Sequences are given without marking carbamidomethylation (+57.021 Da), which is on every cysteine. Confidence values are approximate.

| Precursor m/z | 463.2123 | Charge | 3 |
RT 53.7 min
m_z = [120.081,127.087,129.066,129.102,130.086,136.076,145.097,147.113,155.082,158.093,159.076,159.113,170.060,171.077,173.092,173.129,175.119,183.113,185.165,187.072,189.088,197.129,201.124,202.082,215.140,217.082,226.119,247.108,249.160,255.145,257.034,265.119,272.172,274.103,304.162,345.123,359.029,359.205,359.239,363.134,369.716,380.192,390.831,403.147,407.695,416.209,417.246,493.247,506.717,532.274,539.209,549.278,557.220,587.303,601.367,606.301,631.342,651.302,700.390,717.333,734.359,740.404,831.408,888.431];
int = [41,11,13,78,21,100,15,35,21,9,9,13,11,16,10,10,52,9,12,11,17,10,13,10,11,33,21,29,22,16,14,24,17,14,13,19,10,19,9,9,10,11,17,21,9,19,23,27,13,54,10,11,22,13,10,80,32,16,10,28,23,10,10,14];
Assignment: TDGEPGPQGW[+3.9949]SPR (prob. 90%)
Calculated monoisotopic mass: 1386.6164 Da; Protein match: dCTP pyrophosphatase 1 (DCTPP1, Q9H773); Protein's organism: Homo sapiens; Order not shown by the fragments: T1-D2
Assigned peaks: {"y1-NH3": 158.093, "y1": 175.119, "a2": 189.088, "b2": 217.082, "y2-NH3": 255.145, "y2": 272.172, "b3": 274.103, "y3": 359.205, "internal PGPQ": 380.192, "b4": 403.147, "y7-NH3 2+": 407.695, "y7 2+": 416.209, "y9 2+": 493.247, "b6-H2O": 539.209, "y4": 549.278, "b6": 557.220, "y5": 606.301, "y6-NH3": 717.333, "y6": 734.359, "y7": 831.408, "y8": 888.431}

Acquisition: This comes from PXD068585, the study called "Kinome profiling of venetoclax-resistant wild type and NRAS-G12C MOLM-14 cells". The sample was obtained from Homo sapiens. Conditions of this sample: strain: MOLM-14; material: cells; genotype: NRAS G12C; extract: multiplexed kinase inhibitor bead enrichment. Digested with trypsin. Instrument = Q Exactive HF; fragmentation = HCD.